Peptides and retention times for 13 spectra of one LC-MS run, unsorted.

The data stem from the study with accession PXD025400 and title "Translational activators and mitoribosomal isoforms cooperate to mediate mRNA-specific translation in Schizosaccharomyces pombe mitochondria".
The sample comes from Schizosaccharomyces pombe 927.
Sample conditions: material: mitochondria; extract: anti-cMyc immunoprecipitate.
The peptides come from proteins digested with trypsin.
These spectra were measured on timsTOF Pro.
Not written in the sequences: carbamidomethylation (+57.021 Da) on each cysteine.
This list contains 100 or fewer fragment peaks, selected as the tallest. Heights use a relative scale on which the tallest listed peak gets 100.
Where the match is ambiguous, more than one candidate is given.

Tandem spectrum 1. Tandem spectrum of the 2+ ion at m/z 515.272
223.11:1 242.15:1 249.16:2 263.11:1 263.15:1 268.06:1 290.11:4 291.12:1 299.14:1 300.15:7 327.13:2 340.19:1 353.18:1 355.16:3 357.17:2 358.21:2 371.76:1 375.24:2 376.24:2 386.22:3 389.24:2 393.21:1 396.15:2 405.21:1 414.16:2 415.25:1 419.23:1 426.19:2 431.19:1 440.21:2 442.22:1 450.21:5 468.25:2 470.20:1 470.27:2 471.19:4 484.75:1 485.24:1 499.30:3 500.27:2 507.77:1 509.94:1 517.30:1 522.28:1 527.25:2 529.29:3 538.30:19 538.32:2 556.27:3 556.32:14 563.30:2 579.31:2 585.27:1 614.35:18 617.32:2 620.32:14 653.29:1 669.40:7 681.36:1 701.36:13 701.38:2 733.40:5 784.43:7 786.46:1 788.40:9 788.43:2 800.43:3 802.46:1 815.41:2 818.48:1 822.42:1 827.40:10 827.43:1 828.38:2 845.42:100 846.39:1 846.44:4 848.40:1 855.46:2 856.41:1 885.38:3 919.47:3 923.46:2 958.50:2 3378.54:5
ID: AIGSYYLSR (firm)
Ion assignments:
  242.15 b3
  299.14 int YY-CO
  327.13 int YY
  358.21 y3-NH3
  375.24 y3
  414.16 int SYY
  471.19 int GSYY
  527.25 int SYYL
  538.30 y4
  701.36 y5
  788.40 y6
  827.40 y7-H2O
  828.38 y7-NH3
  845.42 y7
  958.50 y8
Retention time: 53.7 min

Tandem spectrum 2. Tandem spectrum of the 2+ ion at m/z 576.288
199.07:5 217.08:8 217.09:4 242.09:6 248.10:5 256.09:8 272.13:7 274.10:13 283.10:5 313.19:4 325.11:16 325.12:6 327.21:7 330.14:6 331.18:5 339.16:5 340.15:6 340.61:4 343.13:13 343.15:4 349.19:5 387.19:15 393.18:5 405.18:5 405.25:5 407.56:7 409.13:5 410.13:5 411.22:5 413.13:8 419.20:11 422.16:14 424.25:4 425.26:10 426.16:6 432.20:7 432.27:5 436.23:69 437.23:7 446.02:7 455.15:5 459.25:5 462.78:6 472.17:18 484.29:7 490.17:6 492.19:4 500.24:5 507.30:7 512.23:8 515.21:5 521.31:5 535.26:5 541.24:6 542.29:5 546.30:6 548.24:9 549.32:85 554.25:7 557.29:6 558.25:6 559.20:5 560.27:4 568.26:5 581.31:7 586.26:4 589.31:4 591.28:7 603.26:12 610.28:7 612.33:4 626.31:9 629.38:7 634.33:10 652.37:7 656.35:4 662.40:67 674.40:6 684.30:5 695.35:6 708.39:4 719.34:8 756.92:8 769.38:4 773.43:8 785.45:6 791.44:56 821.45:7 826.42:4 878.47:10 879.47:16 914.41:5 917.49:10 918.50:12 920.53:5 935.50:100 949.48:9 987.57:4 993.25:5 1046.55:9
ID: SEGSELIFGGR (firm)
Ion assignments:
  199.07 b2-H2O
  217.08 b2
  256.09 b3-H2O
  272.13 y3-NH3
  274.10 b3
  343.13 b4-H2O
  387.19 int GSEL
  419.20 y4-NH3
  436.23 y4
  459.25 y9-H2O++
  472.17 b5-H2O
  490.17 b5
  549.32 y5
  603.26 b6
  662.40 y6
  773.43 y7-H2O
  791.44 y7
  878.47 y8
  917.49 y9-H2O
  935.50 y9
Retention time: 60.5 min

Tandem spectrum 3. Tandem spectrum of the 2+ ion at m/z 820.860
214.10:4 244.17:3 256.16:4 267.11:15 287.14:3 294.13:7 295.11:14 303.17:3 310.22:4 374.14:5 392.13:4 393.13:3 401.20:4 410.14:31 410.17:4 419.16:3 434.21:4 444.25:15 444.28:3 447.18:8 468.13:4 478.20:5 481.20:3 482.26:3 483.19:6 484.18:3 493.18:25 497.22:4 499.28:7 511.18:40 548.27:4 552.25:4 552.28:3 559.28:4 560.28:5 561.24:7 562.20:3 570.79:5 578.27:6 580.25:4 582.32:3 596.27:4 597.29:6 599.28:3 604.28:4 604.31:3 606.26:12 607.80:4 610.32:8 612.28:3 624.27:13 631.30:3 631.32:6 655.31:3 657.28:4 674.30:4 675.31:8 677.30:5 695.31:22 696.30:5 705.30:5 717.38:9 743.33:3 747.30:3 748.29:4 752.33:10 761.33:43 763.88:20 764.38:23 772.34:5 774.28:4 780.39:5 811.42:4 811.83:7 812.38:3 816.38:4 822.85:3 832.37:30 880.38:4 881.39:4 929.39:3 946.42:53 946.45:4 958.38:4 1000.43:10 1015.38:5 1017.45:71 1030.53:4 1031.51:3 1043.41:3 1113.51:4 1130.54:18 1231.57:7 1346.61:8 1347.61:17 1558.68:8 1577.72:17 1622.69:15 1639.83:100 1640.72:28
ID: M(+15.99)FDTLANASDDEAPK (firm)
Ion assignments:
  244.17 y2
  267.11 a2
  295.11 b2
  392.13 b3-H2O
  410.14 b3
  444.25 y4
  483.19 a4
  493.18 b4-H2O
  511.18 b4
  559.28 y5
  596.27 a5
  606.26 b5-H2O
  624.27 b5
  657.28 y6-NH3
  674.30 y6
  677.30 b6-H2O
  695.31 b6
  743.33 y7-H2O
  761.33 y7
  832.37 y8
  880.38 b8
  929.39 y9-NH3
  946.42 y9
  1000.43 y10-NH3
  1017.45 y10
  1113.51 y11-NH3
  1130.54 y11
  1231.57 y12
  1346.61 y13
  1640.72 precursor
Retention time: 55.6 min

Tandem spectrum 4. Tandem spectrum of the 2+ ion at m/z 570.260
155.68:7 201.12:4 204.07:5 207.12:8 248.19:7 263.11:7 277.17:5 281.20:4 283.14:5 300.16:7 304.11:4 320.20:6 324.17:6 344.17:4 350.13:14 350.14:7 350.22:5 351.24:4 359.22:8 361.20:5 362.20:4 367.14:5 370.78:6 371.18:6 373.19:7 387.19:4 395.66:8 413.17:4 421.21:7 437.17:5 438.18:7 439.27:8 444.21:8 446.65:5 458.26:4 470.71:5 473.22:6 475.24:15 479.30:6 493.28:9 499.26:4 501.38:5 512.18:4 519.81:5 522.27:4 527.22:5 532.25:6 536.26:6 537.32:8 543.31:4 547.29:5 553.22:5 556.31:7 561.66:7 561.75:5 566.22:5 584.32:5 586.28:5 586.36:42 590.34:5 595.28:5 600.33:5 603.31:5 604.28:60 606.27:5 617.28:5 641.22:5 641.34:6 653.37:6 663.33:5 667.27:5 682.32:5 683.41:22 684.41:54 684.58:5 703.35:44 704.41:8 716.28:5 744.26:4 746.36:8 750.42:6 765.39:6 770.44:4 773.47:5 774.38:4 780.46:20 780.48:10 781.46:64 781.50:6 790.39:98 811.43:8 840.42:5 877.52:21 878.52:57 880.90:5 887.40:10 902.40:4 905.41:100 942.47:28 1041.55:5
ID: SFDSVENWR (firm)
Ion assignments:
  207.12 a2
  344.17 y2-NH3
  350.13 b3
  361.20 y2
  387.19 y6-NH3++
  437.17 b4
  444.21 y7-H2O++
  475.24 y3
  561.75 precursor-NH3++
  586.28 y4-H2O
  604.28 y4
  703.35 y5
  790.39 y6
  887.40 y7-H2O
  905.41 y7
Retention time: 59.0 min

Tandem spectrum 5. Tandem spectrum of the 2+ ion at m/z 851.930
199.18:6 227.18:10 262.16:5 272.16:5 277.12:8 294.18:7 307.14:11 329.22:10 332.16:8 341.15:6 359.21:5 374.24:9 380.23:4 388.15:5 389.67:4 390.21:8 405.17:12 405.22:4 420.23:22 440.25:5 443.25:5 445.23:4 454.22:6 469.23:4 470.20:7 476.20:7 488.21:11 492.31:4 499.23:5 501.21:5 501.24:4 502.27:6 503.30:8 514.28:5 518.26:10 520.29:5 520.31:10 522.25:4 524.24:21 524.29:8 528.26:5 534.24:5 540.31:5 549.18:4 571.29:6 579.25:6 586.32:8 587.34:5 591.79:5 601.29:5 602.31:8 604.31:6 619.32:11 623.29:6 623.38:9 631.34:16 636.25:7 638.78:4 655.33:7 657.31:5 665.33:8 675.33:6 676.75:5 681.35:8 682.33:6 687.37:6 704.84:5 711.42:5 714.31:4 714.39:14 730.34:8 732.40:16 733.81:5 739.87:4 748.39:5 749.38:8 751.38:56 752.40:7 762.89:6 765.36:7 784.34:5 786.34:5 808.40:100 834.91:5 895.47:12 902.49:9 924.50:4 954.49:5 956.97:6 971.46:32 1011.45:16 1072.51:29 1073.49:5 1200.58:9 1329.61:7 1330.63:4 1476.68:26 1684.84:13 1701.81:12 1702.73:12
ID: ILFEQTYGPSFICK (firm)
Ion assignments:
  199.18 a2
  227.18 b2
  277.12 int FE
  307.14 y2
  332.16 int PSF
  374.24 b3
  405.17 int FEQ
  420.23 y3
  518.26 int LFEQ
  591.79 y10-H2O++
  631.34 b5
  714.39 b6-H2O
  730.34 y12-NH3++
  732.40 b6
  751.38 y6
  808.40 y7
  895.47 b7
  971.46 y8
  1072.51 y9
  1200.58 y10
  1329.61 y11
  1476.68 y12
Retention time: 82.4 min

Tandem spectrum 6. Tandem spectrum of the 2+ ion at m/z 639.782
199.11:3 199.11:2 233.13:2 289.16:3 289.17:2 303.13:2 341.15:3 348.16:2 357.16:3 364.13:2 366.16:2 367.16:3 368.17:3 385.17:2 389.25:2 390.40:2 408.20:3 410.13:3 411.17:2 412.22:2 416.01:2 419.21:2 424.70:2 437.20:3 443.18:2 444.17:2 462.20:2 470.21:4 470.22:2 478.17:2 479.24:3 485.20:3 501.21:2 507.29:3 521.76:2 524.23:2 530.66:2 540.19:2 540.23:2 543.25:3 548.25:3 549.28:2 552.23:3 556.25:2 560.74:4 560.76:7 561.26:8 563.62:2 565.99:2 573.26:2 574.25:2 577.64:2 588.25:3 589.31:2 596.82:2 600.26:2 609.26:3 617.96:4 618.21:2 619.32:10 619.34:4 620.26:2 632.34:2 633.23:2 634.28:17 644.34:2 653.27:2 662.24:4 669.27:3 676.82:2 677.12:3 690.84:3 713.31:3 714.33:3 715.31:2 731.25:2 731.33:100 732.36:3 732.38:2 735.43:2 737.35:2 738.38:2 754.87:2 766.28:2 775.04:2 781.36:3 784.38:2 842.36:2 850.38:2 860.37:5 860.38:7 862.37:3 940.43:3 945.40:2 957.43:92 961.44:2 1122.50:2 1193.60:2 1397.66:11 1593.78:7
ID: ASYPEPSEENR (firm)
Ion assignments:
  289.16 y2
  357.16 y6-H2O++
  470.21 y8-H2O++
  540.23 int PEPSE
  552.23 y9-NH3++
  560.74 y9++
  634.28 y5
  669.27 int PEPSEE
  731.33 y6
  842.36 y7-H2O
  860.37 y7
  957.43 y8
Retention time: 34.5 min

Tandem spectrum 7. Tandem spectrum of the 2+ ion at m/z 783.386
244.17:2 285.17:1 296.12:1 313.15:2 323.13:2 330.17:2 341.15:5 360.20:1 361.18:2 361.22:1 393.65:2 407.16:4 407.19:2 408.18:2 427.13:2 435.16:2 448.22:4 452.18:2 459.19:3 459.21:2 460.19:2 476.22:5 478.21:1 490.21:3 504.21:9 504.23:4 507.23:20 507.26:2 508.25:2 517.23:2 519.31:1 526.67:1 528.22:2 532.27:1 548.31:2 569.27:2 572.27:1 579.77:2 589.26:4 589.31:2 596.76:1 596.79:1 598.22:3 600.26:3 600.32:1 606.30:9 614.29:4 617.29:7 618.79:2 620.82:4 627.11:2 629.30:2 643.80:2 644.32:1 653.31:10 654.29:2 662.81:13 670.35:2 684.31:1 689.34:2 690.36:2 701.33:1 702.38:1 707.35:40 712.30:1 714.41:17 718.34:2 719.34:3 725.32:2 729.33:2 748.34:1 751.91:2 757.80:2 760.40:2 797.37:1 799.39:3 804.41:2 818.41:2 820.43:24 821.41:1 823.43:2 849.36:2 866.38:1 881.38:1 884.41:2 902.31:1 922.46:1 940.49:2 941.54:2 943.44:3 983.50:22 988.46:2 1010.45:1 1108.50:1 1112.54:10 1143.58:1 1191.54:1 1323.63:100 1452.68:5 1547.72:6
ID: LEPNEYLTVTACR (firm)
Ion assignments:
  323.13 int EPN-H2O
  341.15 int EPN
  407.16 int NEY
  490.21 y4-NH3
  504.21 int PNEY
  507.23 y4
  606.30 y5
  617.29 int PNEYL
  653.31 y11-H2O++
  689.34 y6-H2O
  707.35 y6
  718.34 int PNEYLT
  820.43 y7
  943.44 b8-NH3
  983.50 y8
  1112.54 y9
  1323.63 y11
  1452.68 y12
Retention time: 65.5 min

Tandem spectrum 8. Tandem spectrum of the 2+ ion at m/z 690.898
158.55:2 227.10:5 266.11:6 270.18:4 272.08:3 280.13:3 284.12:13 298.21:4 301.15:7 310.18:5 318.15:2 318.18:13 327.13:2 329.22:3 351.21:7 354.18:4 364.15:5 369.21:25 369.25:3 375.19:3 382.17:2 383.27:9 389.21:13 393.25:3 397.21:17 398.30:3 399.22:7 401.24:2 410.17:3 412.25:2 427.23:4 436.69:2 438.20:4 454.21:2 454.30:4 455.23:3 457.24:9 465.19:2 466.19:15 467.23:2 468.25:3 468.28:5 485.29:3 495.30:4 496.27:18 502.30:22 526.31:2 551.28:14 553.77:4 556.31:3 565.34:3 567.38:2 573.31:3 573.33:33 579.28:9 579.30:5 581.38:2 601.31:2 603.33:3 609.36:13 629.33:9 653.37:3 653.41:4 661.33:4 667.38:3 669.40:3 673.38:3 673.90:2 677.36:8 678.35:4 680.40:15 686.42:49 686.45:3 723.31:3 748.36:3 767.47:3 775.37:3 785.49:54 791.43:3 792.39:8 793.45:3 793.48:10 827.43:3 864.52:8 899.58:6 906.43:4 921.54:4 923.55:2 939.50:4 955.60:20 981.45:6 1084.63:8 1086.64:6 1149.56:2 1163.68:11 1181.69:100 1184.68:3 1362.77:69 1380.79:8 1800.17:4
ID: QAPEGIVIALAGNK (firm)
Ion assignments:
  227.10 int PE
  270.18 int GIV
  280.13 b3-NH3
  284.12 int PEG
  298.21 int IAL
  301.15 y3-NH3
  318.18 y3
  383.27 int GIVI
  389.21 y4
  393.25 y8++
  397.21 int PEGI
  399.22 int EGIV
  466.19 b5-NH3
  496.27 int PEGIV
  502.30 y5
  556.31 y6-NH3
  573.33 y6
  579.28 b6-NH3
  609.36 int PEGIVI
  669.40 y7-NH3
  677.36 b7-H2O
  678.35 b7-NH3
  686.42 y7
  785.49 y8
  791.43 b8-NH3
  955.60 y10
  1084.63 y11
  1163.68 y12-H2O
  1181.69 y12
  1380.79 precursor
Probable co-eluting peptide: FSELNYTAFYK/2 at m/z 691.83, with y2 310.18, b3 364.15, y3 457.24, y5 629.33, y6 792.39
Retention time: 74.1 min

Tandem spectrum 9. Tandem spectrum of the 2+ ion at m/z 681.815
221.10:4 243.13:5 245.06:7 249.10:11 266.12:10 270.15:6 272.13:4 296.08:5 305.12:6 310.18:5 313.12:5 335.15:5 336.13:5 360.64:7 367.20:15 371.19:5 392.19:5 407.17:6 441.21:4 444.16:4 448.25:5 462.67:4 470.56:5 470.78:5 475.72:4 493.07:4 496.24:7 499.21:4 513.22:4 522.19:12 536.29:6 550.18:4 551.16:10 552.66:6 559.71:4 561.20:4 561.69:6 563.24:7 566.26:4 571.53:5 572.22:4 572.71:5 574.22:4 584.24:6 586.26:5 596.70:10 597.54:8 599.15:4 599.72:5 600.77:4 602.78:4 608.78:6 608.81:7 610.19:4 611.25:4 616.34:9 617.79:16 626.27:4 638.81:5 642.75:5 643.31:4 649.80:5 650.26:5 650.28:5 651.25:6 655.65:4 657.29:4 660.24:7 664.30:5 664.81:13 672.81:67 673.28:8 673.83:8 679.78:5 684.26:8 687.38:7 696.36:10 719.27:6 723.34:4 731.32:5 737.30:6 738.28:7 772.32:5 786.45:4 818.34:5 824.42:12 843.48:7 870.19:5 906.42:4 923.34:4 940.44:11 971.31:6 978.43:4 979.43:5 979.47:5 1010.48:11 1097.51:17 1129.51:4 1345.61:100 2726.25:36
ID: QHSADQSLEGYK (firm)
Ion assignments:
  249.10 b2-NH3
  266.12 b2
  310.18 y2
  335.15 b3-H2O
  336.13 b3-NH3
  367.20 y3
  407.17 b4-NH3
  496.24 y4
  522.19 b5-NH3
  608.78 b11++
  617.79 y11++
  650.26 b6-NH3
  672.81 precursor-H2O++
  696.36 y6
  737.30 b7-NH3
  824.42 y7
  978.43 b9-H2O
  979.43 b9-NH3
  1010.48 y9
  1097.51 y10
Retention time: 31.6 min

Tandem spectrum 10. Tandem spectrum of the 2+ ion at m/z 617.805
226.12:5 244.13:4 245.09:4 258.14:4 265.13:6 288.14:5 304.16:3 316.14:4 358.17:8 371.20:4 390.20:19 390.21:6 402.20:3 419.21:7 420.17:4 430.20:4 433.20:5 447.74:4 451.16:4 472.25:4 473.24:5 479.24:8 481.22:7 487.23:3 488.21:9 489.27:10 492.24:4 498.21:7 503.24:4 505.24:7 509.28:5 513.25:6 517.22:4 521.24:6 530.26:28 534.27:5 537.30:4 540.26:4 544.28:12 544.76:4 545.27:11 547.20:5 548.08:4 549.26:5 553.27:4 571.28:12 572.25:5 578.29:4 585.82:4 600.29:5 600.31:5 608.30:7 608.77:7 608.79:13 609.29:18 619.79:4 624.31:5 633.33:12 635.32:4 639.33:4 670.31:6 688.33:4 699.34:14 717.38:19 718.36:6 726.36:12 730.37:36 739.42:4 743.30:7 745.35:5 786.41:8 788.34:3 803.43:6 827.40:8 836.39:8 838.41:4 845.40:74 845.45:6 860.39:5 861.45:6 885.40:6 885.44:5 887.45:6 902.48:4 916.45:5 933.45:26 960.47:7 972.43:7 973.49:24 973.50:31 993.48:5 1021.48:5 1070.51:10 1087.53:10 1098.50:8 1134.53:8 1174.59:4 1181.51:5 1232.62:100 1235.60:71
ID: FNKDLSPEER (firm)
Ion assignments:
  245.09 b2-NH3
  304.16 y2
  358.17 int NKD
  390.21 b3
  433.20 y3
  487.23 b4-H2O
  488.21 b4-NH3
  505.24 b4
  530.26 y4
  544.28 y9++
  600.31 b5-H2O
  608.79 precursor-H2O++
  609.29 precursor-NH3++
  688.33 b6-NH3
  730.37 y6
  827.40 y7-H2O
  845.40 y7
  973.50 y8
  1070.51 y9-NH3
  1087.53 y9
Retention time: 34.5 min

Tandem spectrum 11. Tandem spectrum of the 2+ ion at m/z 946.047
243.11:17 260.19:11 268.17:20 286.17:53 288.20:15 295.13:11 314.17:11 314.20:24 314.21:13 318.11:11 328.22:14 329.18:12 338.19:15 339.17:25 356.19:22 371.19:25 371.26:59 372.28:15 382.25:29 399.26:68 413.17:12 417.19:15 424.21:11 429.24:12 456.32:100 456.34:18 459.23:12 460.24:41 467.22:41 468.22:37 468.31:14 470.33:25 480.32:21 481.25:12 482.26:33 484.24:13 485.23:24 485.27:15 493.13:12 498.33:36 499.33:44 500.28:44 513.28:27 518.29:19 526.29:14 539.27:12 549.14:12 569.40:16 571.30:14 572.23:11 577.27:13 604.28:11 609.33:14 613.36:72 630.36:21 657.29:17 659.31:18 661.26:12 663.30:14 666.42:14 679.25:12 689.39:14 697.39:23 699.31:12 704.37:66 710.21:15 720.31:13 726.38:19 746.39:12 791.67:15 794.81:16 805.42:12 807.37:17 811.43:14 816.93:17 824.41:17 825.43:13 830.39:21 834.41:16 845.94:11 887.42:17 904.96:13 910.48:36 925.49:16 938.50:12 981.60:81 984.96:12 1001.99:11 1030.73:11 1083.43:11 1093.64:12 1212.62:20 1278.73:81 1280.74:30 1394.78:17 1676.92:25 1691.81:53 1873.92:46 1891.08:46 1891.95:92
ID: ITAIVDPAEPESVIPVIK (firm)
Ion assignments:
  260.19 y2
  268.17 b3-H2O
  286.17 b3
  371.26 a4
  399.26 b4
  413.17 int DPAE
  456.32 y4
  470.33 a5
  480.32 b5-H2O
  498.33 b5
  526.29 int PESVI
  569.40 y5
  613.36 b6
  697.39 y13++
  910.48 b9
  981.60 y9
  1278.73 y12
  1676.92 y16
  1891.08 precursor
Retention time: 90.0 min

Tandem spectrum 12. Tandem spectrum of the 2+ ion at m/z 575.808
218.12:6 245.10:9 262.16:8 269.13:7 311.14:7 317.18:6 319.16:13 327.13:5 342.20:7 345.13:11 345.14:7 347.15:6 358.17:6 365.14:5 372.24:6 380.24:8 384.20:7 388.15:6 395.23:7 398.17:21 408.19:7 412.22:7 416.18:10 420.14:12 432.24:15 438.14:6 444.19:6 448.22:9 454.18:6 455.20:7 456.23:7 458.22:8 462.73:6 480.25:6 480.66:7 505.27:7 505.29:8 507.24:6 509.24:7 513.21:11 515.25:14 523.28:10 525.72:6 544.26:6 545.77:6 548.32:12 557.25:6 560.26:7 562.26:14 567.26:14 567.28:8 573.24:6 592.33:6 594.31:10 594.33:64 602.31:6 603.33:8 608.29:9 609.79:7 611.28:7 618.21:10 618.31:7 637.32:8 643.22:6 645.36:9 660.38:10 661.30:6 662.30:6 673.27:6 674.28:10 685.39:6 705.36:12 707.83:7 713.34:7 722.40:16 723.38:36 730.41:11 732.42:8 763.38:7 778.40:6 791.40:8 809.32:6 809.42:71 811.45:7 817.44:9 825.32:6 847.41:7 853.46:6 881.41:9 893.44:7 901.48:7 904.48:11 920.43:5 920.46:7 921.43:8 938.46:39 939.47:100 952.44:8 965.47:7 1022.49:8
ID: LVESQAQFTK (firm)
Ion assignments:
  342.20 b3
  345.14 int ESQ
  395.23 y3
  416.18 int ESQA
  448.22 int AQFT
  505.27 y4-H2O
  523.28 y4
  594.33 y5
  705.36 y6-NH3
  722.40 y6
  791.40 y7-H2O
  809.42 y7
  920.46 y8-H2O
  921.43 y8-NH3
  938.46 y8
Retention time: 41.0 min

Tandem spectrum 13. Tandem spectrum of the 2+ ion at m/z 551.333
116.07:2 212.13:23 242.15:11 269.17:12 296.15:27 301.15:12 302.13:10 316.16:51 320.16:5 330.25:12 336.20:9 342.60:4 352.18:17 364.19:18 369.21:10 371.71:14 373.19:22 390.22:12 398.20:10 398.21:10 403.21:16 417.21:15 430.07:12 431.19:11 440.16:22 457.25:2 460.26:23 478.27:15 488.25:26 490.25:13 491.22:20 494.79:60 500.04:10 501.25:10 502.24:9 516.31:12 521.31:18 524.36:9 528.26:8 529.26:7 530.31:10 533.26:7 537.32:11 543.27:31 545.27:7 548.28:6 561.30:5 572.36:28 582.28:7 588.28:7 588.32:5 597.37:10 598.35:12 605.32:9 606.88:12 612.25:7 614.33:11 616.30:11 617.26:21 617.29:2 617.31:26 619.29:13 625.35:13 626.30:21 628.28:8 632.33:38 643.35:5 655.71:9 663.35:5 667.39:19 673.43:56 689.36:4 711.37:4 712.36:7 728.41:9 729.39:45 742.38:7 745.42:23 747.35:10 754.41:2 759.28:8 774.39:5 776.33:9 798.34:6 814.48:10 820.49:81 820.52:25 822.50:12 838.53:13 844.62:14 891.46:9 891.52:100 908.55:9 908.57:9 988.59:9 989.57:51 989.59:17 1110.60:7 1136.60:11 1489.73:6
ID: IPAFTAQLIK (good)
Ion assignments:
  301.15 int TAQ
  417.21 int PAFT
  488.25 int PAFTA
  494.79 y9++
  673.43 y6
  711.37 b7-H2O
  712.36 b7-NH3
  729.39 b7
  820.49 y7
  891.52 y8
  988.59 y9
Retention time: 74.0 min